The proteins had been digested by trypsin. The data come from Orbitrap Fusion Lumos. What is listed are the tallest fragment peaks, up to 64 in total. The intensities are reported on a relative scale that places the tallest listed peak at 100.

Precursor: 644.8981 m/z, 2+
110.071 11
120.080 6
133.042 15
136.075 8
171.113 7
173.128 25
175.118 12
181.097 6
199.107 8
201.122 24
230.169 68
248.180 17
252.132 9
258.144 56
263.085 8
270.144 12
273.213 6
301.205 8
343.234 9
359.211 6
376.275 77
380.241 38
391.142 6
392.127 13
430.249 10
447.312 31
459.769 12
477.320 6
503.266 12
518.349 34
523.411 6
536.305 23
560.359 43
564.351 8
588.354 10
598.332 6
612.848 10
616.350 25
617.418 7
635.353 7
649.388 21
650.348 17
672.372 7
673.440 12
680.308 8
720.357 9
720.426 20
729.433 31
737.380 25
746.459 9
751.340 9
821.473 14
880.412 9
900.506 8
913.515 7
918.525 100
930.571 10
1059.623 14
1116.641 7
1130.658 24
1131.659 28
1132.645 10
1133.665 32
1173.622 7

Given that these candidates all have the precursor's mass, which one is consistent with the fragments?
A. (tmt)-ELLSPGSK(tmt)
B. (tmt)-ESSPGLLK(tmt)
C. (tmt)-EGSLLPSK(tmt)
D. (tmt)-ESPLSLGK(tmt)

C, sequence (tmt)-EGSLLPSK(tmt).

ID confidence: 95%
Assignments:
376.275,y1
560.359,y3
673.440,y4
930.571,y7
359.211,b1
503.266,b3
616.350,b4
729.433,b5
913.515,b7
598.332,b4-H2O
588.354,a4
258.144,internal GSL
230.169,tag ion